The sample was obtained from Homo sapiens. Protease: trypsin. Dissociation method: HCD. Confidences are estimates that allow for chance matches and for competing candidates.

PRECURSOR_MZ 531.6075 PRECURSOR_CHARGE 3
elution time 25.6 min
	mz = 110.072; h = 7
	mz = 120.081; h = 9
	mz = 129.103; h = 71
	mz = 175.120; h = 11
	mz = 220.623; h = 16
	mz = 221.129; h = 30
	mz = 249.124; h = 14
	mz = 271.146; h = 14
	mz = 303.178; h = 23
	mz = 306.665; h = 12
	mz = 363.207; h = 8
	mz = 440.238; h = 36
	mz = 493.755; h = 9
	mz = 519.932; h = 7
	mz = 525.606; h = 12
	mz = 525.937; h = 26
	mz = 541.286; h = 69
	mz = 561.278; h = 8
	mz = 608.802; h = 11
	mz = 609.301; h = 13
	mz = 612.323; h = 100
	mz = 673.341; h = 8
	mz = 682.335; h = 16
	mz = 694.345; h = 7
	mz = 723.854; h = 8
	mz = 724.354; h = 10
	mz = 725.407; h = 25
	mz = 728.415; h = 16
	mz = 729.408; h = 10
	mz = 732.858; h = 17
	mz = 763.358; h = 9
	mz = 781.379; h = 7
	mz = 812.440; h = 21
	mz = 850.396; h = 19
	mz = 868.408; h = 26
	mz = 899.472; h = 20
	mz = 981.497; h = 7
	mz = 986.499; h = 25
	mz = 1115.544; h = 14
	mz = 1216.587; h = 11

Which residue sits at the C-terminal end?
Arginine (R).

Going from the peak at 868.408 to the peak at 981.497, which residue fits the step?
The residue mass of leucine or isoleucine (L/I) is 113.084, which matches the gap of 113.089.

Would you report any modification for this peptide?
No, none.

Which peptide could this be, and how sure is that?
1) KTFTESSSLATHQR | almost certain

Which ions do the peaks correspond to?
y5 = 612.323, y4 = 541.286, y3 = 440.238, TF-CO internal = 221.129, precursor-NH3³⁺ = 525.937, b8 = 868.408, y6 = 725.407, y9 = 986.499, y2 = 303.178, y7 = 812.440, y8 = 899.472, b8-H2O = 850.396, y13²⁺ = 732.858, y12²⁺ = 682.335, y3²⁺ = 220.623, TF internal = 249.124, y4²⁺ = 271.146, y10 = 1115.544, y11²⁺ 13C = 609.301, y5²⁺ = 306.665, precursor-H2O³⁺ = 525.606, y11²⁺ = 608.802, y11 = 1216.587, y1 = 175.120, y13-NH3²⁺ = 724.354, Imm-F = 120.081, y9²⁺ = 493.755, b7-H2O = 763.358, y13-H2O²⁺ = 723.854, y6²⁺ = 363.207, b9 = 981.497, b6 = 694.345, Imm-H = 110.072, b7 = 781.379

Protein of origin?
Zinc finger protein 286A (ZNF286A, Q9HBT8), residues 305 to 318 (shared; other genes: 1).

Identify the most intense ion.
m/z 612.323 is identified as y5, representing the last 5 residues (ATHQR), charge 1+.